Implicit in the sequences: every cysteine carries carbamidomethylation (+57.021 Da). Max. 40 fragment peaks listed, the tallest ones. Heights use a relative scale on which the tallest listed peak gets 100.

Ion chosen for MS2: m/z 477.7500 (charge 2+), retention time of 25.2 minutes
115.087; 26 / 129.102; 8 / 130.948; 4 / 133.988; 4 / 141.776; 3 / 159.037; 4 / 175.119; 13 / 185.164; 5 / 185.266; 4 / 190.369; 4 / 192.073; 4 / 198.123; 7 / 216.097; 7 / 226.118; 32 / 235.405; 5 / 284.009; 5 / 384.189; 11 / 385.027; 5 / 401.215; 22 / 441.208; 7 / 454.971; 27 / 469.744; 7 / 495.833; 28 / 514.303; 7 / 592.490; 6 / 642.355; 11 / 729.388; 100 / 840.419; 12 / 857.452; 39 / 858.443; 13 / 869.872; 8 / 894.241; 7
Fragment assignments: y6 = 729.388, y7 = 857.452, b2 = 226.118, y3 = 401.215, y1 = 175.119, y7-17 = 840.419, y3-17 = 384.189, y5 = 642.355, b4 = 441.208, QS internal = 216.097, a2 = 198.123, y4 = 514.303
Interpretation: PQSQLPER (0.90)
Modifications: none
Monoisotopic mass: 953.4930 Da
Share of listed intensity explained: 60%
Bond coverage: 6 of 7
Order not fixed by the main ion series: P6-E7

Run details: The material is from Homo sapiens. Peptide fragmentation: HCD.